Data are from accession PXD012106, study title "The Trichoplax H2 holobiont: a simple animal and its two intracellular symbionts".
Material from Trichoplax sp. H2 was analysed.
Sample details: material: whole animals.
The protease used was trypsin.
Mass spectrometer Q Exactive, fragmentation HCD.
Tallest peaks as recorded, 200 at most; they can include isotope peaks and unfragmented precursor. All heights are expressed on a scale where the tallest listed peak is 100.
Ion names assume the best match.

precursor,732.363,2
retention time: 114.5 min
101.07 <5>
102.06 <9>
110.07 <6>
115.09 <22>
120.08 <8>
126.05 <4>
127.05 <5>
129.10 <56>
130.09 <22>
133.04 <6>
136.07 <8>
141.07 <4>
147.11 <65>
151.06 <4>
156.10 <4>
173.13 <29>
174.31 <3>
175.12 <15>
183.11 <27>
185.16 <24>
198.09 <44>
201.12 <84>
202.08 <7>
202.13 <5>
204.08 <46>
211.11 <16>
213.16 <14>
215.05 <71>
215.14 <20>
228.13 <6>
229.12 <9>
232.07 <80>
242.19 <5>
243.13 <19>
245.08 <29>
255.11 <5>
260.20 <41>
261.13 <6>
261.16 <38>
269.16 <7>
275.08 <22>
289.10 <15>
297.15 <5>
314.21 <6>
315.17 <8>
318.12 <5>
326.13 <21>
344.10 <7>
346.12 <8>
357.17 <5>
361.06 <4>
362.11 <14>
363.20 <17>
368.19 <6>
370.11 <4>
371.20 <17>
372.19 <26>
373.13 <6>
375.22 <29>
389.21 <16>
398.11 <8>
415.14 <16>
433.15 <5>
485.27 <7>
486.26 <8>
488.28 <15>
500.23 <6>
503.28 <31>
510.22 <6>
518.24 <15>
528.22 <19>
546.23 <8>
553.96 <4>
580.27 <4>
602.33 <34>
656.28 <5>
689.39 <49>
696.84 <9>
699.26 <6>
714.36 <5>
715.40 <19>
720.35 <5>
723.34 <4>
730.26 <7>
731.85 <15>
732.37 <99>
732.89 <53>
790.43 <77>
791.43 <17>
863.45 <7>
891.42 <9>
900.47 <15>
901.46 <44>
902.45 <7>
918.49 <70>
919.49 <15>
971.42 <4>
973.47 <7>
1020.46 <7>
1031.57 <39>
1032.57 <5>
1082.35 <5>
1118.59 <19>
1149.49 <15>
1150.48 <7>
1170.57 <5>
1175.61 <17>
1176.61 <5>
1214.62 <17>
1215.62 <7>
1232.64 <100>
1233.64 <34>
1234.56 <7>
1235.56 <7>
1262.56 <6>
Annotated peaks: y1 +K at 147.11, y2 +L at 260.20, y3 +D at 375.22, y4 +Q at 503.28, y6 +SV at 689.39, y7 +T at 790.43, y8 +Q at 918.49, y9 +I at 1031.57, y11 +GS at 1175.61, y12 +G at 1232.64, y13 2+ +C[+57.0215] at 696.84, b2 +AC[+57.0215] at 232.07, b3 +G at 289.10, b4 +G at 346.12, b5 +S at 433.15, b6 +I at 546.23, y1-H2O at 129.10, y1-NH3 at 130.09, y2-H2O at 242.19, y4-H2O at 485.27, y4-NH3 at 486.26, y8-H2O at 900.47, y8-NH3 at 901.46, b5-H2O at 415.14, b6-H2O at 528.22, b7-H2O at 656.28, a2 at 204.08, a4 at 318.12, a6 at 518.24, int(SI-CO) at 173.13, int(SI-H2O) at 183.11, int(SI) at 201.12, int(GGS) at 202.08, int(VQ) at 228.13, int(DL) at 229.12, int(C[+57.0215]GG) at 275.08, int(SVQ-H2O) at 297.15, int(SVQ) at 315.17, int(C[+57.0215]GGS) at 362.11, imm. Q at 101.07, imm. C(cam) at 133.04, int(SI) 13C at 202.13, y7 13C at 791.43, y8 13C at 919.49, y9 13C at 1032.57, y11 13C at 1176.61, y12 13C at 1233.64
Putative peptide: AC[+57.0215]GGSIQTSVQDLK, 99%
PTMs: carbamidomethylation on C2
Molecular formula: C59H102N18O23S
Calculated monoisotopic mass: 1462.7086 Da
Bonds covered: 12 of 13
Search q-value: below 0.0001
Residues the ladder does not order: S9-V10